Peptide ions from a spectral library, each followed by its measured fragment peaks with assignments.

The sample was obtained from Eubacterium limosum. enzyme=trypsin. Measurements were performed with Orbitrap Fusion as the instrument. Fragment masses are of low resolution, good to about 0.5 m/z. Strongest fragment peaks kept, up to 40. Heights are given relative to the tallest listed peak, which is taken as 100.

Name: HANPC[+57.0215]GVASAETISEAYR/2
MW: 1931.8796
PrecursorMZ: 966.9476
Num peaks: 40
305.22 35 b3-H2O
604.37 9
625.36 14 y5
736.39 23 b7
738.34 8 y6
807.37 18 b8
815.05 7
839.56 8 y7
845.22 9
847.64 11
854.76 8
863.20 34 y16^2
884.11 10
913.90 7
921.81 8
931.97 11
940.44 7
948.53 15 b10-NH3
949.64 25
950.51 7
958.43 28
1039.82 9
1094.62 13 b11
1126.62 20 y10
1197.65 43 y11
1198.73 15 y11 isotope
1207.61 28
1208.60 11
1209.84 7
1296.70 9 y12
1308.63 8 b13
1337.04 7
1353.73 18 y13
1354.86 8 y13 isotope
1610.83 100 y15
1611.87 61 y15 isotope
1707.03 9
1724.82 36 y16
1725.85 18 y16 isotope
1759.88 7
Estimated confidence: high, 99%

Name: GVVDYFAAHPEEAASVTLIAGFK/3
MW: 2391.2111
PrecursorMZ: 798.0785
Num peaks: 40
351.10 32 y3
535.37 38 y5
648.49 41 y6
679.66 27
693.92 50 b13^2
716.86 30 y14^2
729.56 66 b14^2
746.41 37 y21^3
749.45 100 y7
750.54 31 y7 isotope
762.30 37
763.50 95
764.31 67
771.58 59
772.60 59
773.37 40
776.50 59
780.15 28
785.30 36 y15^2
786.27 65
813.29 35
821.05 31 y16^2
823.35 28 b8
848.50 47 y8
856.73 37 y17^2
872.89 74 b17^2
920.42 61
921.10 29
930.14 90 y18^2
935.58 54 y9
936.62 31 y9 isotope
977.27 36
986.21 40 b19^2
1011.58 29 y19^2
1012.60 35
1021.62 83 b20^2
1068.88 59
1069.55 99
1118.66 66 y21^2
1123.48 43 b22^2
Estimated confidence: high, 99%

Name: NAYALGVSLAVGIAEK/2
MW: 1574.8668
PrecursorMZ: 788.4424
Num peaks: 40
431.05 16
449.09 100
460.37 15 y4
517.28 26 y5
533.42 8 b5
616.44 29 y6
687.39 12 y7
689.31 19 b7
697.03 11
723.59 14
730.04 8
731.88 8
738.35 8
753.11 44
754.28 14
756.73 9
758.47 18 b8-H2O
762.29 19
763.86 8
765.63 19
766.73 14
767.76 10
770.44 25
771.40 31
776.30 10 b8
779.65 19 precursor-H2O^2
887.44 20 y9
889.56 10 b9
900.62 13
960.57 14 b10
961.55 10 b10 isotope
1043.48 19 y11
1045.69 11
1059.50 21 b11
1060.68 15 b11 isotope
1116.50 22 b12
1117.30 11
1156.72 9 y12
1229.79 15 b13
1230.74 9 b13 isotope
Estimated confidence: high, 99%

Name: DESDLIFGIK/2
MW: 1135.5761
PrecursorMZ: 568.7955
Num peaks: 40
181.08 5
199.17 3
217.09 12 a2
245.07 29 b2
246.06 4
317.16 17 y3
332.07 6 b3
429.09 3 b4-H2O
447.06 5 b4
464.29 30 y4
465.23 4 y4 isotope
502.20 3
540.46 3
542.18 7 b5-H2O
548.36 3
550.58 5
551.36 7
559.97 100 precursor-H2O^2
562.52 7
577.39 20 y5
578.48 7 y5 isotope
655.31 3 b6-H2O
673.31 14 b6
674.27 4 b6 isotope
690.38 7 y6
691.49 5
702.25 2
744.54 3
802.22 3
805.45 25 y7
806.48 5 y7 isotope
820.36 6 b7
821.26 6
874.46 4 y8-H2O
877.58 4
892.55 83 y8
893.48 40 y8 isotope
972.46 4 b9-H2O
990.44 26 b9
991.44 8 b9 isotope
Estimated confidence: high, 99%

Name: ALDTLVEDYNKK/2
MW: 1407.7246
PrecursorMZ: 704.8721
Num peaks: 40
312.09 10
383.26 11 b4-H2O
401.18 18 b4
496.27 13 b5-H2O
514.31 23 b5
552.27 44 y4
553.28 11 y4 isotope
555.42 44 y9^2
591.01 12
595.43 11
613.07 66 y10^2
652.55 20
653.24 16
667.37 26 y5
668.35 11 y5 isotope
669.78 100 y11^2
670.77 30
674.88 12
679.27 19
683.61 11
687.06 16
687.87 10
689.85 15
693.49 13
696.15 58 precursor-H2O^2
696.83 25
742.21 15 b7
778.34 11 y6-H2O
796.36 61 y6
797.34 37 y6 isotope
857.36 16 b8
895.39 92 y7
896.40 48 y7 isotope
897.44 13
1008.55 22 y8
1009.50 8 y8 isotope
1109.58 10 y9
1147.57 9
1224.51 17 y10
1225.53 9 y10 isotope
Estimated confidence: high, 99%

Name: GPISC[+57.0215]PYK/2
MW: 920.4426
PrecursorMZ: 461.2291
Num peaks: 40
155.04 5 b2
240.16 7 a3
268.13 5 b3
355.05 3 b4
371.02 4
389.70 20
407.29 12 y3
408.55 5
419.64 4
425.02 4
425.70 100
426.66 69
429.31 5
430.73 4
432.91 8 y7^2
434.37 18
435.41 13
438.70 6
439.79 12
440.64 6
442.94 6
444.20 7
445.11 14
449.23 5
450.48 4
451.96 16 precursor-H2O^2
452.71 9
454.58 14
455.50 7
514.89 3
533.45 3
567.21 5 y4
583.86 8
591.71 3
638.19 3
654.23 35 y5
655.13 15 y5 isotope
767.33 13 y6
768.35 10
775.34 3 b7
Estimated confidence: high, 99%